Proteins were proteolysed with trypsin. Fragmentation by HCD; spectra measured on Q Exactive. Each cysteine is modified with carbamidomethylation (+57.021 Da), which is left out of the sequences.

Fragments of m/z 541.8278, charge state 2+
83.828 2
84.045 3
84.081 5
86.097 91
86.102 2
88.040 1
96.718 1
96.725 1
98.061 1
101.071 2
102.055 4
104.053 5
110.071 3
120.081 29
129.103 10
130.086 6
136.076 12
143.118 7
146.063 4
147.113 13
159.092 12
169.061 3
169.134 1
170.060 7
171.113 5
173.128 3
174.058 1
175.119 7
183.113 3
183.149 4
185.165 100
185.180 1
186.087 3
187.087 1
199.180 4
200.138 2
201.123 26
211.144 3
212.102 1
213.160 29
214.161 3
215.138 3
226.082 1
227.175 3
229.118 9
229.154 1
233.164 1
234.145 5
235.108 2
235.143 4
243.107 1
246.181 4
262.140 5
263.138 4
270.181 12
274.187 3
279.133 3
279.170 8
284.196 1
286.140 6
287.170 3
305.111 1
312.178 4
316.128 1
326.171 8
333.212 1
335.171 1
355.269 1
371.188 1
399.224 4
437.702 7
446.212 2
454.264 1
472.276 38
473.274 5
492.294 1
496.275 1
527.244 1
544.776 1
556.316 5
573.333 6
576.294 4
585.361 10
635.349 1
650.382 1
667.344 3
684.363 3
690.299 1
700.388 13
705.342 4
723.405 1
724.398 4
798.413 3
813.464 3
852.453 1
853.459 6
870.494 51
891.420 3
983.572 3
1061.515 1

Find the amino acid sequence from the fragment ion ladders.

Precursor neutral mass is 1081.641 Da (m/z 541.8278, charge state 2+).

y-ion ladder, read starting at the C-terminus, from H2O plus a proton (19.018):
y1 147.113: +128.095 = K
y2 262.140: +115.027 = D
y4 472.276: +210.136 = perhaps L/I + P (order unknown)
y5 585.361: +113.085 = L/I
y6 700.388: +115.027 = D
y7 813.464: +113.076 = L/I
y8 870.494: +57.030 = G
y9 983.572: +113.078 = L/I
Last y ion to whole peptide (MH+): 99.08 = V

b series (read from the N-terminus; start 1.007, a proton):
b2 213.160: +212.153 = perhaps L/I + V (order unknown)
b3 270.181: +57.021 = G

Reading, N- to C-terminus: VLGLDL[gap 210.136]DK (unresolved stretches are given as masses). L is written for L/I.

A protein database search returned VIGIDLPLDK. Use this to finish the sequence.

- PL: calculated 210.137, observed 210.136
Its calculated mass is 1081.638 Da, and the precursor gives 1081.641.

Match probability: 99%
Fragment annotation:
m/z 147.113: y1
m/z 262.140: y2
m/z 472.276: y4
m/z 585.361: y5
m/z 700.388: y6
m/z 813.464: y7
m/z 870.494: y8
m/z 983.572: y9
m/z 492.294: y9++
m/z 213.160: b2
m/z 270.181: b3
m/z 129.103: y1-H2O
m/z 130.086: y1-NH3
m/z 454.264: y4-H2O
m/z 853.459: y8-NH3
m/z 185.165: a2
m/z 143.118: internal-IG-CO
m/z 171.113: internal-IG
m/z 183.149: internal-LP-CO
m/z 201.123: internal-ID-CO
m/z 211.144: internal-LP
m/z 229.118: internal-ID
m/z 284.196: internal-IGI
m/z 286.140: internal-GID
m/z 326.171: internal-DLP
m/z 399.224: internal-IGID
m/z 84.081: imm. K-NH3
m/z 86.097: imm. L/I
m/z 88.040: imm. D
m/z 214.161: b2 M+1